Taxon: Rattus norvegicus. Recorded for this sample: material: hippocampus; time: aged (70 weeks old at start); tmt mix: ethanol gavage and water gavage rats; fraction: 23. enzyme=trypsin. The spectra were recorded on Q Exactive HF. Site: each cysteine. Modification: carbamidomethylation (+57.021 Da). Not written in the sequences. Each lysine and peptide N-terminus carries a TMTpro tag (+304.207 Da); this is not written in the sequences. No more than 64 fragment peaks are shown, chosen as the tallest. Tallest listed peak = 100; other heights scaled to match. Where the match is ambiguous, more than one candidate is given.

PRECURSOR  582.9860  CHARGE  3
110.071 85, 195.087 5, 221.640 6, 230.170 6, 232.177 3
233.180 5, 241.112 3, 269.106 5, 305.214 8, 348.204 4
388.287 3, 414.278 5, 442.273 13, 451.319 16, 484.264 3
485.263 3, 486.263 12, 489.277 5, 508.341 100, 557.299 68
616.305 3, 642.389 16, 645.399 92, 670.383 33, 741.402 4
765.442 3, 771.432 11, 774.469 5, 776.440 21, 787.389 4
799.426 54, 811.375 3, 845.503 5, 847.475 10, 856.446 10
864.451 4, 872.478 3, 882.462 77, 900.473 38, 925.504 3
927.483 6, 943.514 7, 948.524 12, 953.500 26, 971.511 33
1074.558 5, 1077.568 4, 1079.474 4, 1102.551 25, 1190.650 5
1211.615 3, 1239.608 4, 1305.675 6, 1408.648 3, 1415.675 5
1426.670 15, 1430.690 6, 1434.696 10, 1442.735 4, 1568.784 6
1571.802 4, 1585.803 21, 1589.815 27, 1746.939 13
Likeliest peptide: HDLETAMHGK 0.99
Monoisotopic mass: 1745.9380 Da | Precursor error: -1.0 ppm | Share of listed intensity explained: 81% | Cleavages seen: 9 of 9 | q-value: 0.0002 | Species: Rattus norvegicus
Ions assigned: 110.071 is imm(H), 195.087 is HG internal, 221.640 is b1++, 241.112 is MH-CO internal, 269.106 is MH internal, 305.214 is intact tag, 414.278 is a1, 442.273 is b1, 451.319 is y1, 486.263 is b6++, 508.341 is y2, 557.299 is b2, 642.389 is a3, 645.399 is y3, 670.383 is b3, 771.432 is a4, 776.440 is y4, 799.426 is b4, 847.475 is y5, 872.478 is a5, 882.462 is b5-H2O, 900.473 is b5, 943.514 is a6, 948.524 is y6, 953.500 is b6-H2O, 971.511 is b6, 1074.558 is a7, 1077.568 is y7, 1102.551 is b7, 1190.650 is y8, 1211.615 is a8, 1239.608 is b8, 1305.675 is y9, 1746.939 is parent